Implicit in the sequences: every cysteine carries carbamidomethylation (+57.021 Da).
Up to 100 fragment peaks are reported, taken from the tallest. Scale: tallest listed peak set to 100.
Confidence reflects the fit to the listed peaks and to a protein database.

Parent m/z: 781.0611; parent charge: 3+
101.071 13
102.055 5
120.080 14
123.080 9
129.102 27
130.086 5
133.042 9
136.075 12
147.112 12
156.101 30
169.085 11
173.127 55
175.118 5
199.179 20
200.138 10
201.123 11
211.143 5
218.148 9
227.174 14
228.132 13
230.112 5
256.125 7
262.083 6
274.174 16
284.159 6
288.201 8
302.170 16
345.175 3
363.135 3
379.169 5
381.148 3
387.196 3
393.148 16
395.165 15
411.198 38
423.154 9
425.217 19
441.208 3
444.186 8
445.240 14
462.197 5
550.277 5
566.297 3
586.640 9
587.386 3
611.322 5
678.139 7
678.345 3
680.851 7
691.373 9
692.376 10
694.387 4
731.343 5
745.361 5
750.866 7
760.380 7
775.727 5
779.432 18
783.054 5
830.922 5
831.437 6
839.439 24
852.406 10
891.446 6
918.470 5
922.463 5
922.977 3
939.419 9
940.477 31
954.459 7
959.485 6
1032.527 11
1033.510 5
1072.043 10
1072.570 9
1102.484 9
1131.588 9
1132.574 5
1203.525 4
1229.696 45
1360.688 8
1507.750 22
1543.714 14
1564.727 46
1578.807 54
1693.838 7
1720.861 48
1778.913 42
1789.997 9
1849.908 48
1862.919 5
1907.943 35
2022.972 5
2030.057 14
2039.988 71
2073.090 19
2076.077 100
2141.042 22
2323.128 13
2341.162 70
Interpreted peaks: 147.112 = y1 +K, 218.148 = y2 +A, 587.386 = y6, 831.437 = y8 +ED, 918.470 = y9 +S, 1032.527 = y10 +N, 1131.588 = y11 +V, 566.297 = y11(2+), 1360.688 = y13 +TQ, 680.851 = y13(2+), 1507.750 = y14 +F, 1578.807 = y15 +A, 839.439 = y16(2+) +V, 1778.913 = y17 +T, 940.477 = y18(2+) +T, 2039.988 = y19 +C, 2141.042 = y20 +T, 302.170 = b2 +K(+72.02)T, 462.197 = b3 +C, 129.102 = y1-H2O, 130.086 = y1-NH3, 200.138 = y2-H2O, 201.123 = y2-NH3, 830.922 = y16-NH3(2+), 1862.919 = y18-NH3, 2022.972 = y19-NH3, 284.159 = b2-H2O, 444.186 = b3-H2O, 745.361 = b6-H2O, 173.127 = a1, 274.174 = a2, 2341.162 = precursor, 101.071 = Imm-Q, 102.055 = Imm-E, 120.080 = Imm-F, 133.042 = Imm-C(cam)
Peptide candidates:
1. K(+72.02)TCTTVAFTQVNSEDKGALAK | 75%
Precursor neutral mass: 2340.161 Da

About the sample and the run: Organisms in this study: Homo sapiens and Mus musculus. Recorded for this sample: method: HCD, Orbitrap MS/MS peak list (MaxQuant). The sample was digested using trypsin. The software merged each recognised isotope cluster into one peak at charge 1.